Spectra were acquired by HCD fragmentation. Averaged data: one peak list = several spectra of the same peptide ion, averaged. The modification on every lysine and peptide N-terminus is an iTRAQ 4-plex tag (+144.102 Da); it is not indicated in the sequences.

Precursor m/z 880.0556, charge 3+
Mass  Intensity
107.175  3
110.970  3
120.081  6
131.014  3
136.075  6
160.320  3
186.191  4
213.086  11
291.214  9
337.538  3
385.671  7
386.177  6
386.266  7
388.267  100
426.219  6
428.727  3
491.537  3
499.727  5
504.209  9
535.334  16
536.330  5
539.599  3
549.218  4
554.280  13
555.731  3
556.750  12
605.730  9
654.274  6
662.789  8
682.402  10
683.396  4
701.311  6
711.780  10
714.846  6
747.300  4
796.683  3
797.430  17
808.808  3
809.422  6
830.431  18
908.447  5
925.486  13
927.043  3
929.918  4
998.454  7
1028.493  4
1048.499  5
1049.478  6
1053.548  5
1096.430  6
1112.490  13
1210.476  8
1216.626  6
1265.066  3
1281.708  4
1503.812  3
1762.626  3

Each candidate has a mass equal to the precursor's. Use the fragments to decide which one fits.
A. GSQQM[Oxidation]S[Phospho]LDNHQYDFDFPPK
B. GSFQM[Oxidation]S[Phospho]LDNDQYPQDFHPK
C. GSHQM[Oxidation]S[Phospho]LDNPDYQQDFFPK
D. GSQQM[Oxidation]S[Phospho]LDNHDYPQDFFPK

C, sequence GSHQM[Oxidation]S[Phospho]LDNPDYQQDFFPK.

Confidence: 0.99
Fragment assignments: 120.081 -> imm(F), 136.075 -> imm(Y), 213.086 -> internal PD, 291.214 -> y1, 385.671 -> b6-H3PO4++, 386.177 -> b6-H3PO4++ 13C, 388.267 -> y2, 426.219 -> b3, 499.727 -> b8-H3PO4++, 504.209 -> internal PDYQ, 535.334 -> y3, 536.330 -> y3 13C, 554.280 -> b4, 556.750 -> b9-H3PO4++, 605.730 -> b9++, 654.274 -> b10++, 662.789 -> b11-H3PO4++, 682.402 -> y4, 683.396 -> y4 13C, 701.311 -> b5, 711.780 -> b11++, 714.846 -> y10++, 747.300 -> internal PDYQQD, 797.430 -> y5, 908.447 -> y6-NH3, 925.486 -> y6, 998.454 -> b8-H3PO4, 1053.548 -> y7, 1096.430 -> b8, 1112.490 -> b9-H3PO4, 1210.476 -> b9, 1216.626 -> y8